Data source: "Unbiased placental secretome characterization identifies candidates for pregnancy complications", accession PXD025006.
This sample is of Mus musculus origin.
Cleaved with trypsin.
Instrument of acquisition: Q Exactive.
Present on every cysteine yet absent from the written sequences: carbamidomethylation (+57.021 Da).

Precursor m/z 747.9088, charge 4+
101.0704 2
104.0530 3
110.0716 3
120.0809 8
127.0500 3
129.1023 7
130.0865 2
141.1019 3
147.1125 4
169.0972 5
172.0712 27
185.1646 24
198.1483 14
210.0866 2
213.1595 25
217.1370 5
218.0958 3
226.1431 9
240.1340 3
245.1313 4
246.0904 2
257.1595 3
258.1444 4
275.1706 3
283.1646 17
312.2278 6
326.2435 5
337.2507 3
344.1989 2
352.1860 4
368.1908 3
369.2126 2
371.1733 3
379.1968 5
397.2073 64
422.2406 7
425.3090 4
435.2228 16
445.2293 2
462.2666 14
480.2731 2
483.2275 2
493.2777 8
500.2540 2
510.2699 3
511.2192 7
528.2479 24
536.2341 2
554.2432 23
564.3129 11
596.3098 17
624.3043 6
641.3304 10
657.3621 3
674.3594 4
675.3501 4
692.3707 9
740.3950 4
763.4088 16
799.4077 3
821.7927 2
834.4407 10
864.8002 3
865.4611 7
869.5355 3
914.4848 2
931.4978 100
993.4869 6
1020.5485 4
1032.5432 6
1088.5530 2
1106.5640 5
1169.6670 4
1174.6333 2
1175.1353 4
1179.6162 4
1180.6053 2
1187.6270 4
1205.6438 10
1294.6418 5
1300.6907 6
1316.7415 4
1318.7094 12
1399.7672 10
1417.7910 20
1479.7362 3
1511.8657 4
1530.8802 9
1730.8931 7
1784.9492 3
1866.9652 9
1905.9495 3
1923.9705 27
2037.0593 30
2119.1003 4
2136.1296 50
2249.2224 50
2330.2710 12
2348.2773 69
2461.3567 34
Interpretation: LLGN[Ammonia-loss]M[Oxidation]IVIVLGHHLGKDFTPAAQAAFQK
Probability correct: 0.70
Measured neutral mass: 2987.606 Da
Fragment annotation:
147.1125 y1
275.1706 y2
422.2406 y3
493.2777 y4
564.3129 y5
692.3707 y6
763.4088 y7
834.4407 y8
931.4978 y9
1032.5432 y10
1179.6162 y11
1294.6418 y12
865.4611 y16^2
1866.9652 y17
1923.9705 y18
2037.0593 y19
2136.1296 y20
2249.2224 y21
2348.2773 y22
1174.6333 y22^2
2461.3567 y23
528.2479 b5
641.3304 b6
740.3950 b7
129.1023 y1-H2O
130.0865 y1-NH3
257.1595 y2-H2O
258.1444 y2-NH3
675.3501 y6-NH3
1905.9495 y18-H2O
2119.1003 y20-NH3
2330.2710 y22-H2O
511.2192 b5-NH3
624.3043 b6-NH3
1020.5485 b19-H2O^2
500.2540 a5
141.1019 internal PA-CO
169.0972 internal PA
185.1646 internal IV-CO
213.1595 internal IV
240.1340 internal PAA
312.2278 internal VIV
326.2435 internal IVI
368.1908 internal PAAQ
425.3090 internal IVIV
445.2293 internal LGHH
101.0704 imm Q
104.0530 imm M
110.0716 imm H
120.0809 imm F
1175.1353 y22^2+i